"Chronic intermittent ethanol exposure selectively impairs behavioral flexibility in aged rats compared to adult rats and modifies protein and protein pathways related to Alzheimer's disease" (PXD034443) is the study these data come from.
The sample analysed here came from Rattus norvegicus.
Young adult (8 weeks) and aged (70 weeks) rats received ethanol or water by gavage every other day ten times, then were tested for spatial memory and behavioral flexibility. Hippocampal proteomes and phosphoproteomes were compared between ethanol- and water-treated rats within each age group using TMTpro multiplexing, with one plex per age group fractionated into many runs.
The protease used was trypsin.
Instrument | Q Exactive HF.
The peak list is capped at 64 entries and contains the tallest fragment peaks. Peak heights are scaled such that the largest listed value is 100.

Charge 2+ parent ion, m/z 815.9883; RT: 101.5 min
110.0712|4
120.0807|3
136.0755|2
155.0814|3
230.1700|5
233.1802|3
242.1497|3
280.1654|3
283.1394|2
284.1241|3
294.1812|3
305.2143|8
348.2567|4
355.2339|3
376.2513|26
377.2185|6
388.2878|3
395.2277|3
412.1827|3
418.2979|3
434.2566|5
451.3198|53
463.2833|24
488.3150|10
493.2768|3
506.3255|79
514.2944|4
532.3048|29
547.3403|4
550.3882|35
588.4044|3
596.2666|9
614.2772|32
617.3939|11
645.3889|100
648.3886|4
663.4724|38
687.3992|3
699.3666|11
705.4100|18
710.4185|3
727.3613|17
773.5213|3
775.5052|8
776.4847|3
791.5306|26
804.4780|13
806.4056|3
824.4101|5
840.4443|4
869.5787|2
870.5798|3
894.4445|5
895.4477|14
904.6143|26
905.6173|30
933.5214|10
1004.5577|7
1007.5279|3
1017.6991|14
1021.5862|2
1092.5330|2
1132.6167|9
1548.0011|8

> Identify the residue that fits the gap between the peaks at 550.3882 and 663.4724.
The spacing comes out at 113.0842. That corresponds to leucine or isoleucine (L/I), residue mass 113.0841.

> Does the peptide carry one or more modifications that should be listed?
Yes. To be listed: a TMTpro tag on the N-terminus, trioxidation on C3 and a TMTpro tag on K9.

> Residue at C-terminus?
The residue is lysine (K).

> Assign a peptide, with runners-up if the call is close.
* [TMTpro]-ASC[Trioxidation]ILQLVK[TMTpro] (confidence 90%)

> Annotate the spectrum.
451.3198 is y1 | 550.3882 is y2 | 663.4724 is y3 | 791.5306 is y4 | 904.6143 is y5 | 1017.6991 is y6 | 376.2513 is b1 | 463.2833 is b2 | 614.2772 is b3 | 727.3613 is b4 | 840.4443 is b5 | 773.5213 is y4-H2O | 596.2666 is b3-H2O | 348.2567 is a1 | 699.3666 is a4 | 355.2339 is int(ILQ) | 305.2143 is tag ion | 905.6173 is y5 isotope

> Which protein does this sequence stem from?
AP-3 complex subunit delta-1 (Ap3d1, F7F0K5), residues 572 to 580.

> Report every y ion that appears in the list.
y1, y2, y3, y4, y5 and y6.

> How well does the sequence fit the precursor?
With a calculated m/z of 815.9883, the error comes to 0.0 ppm.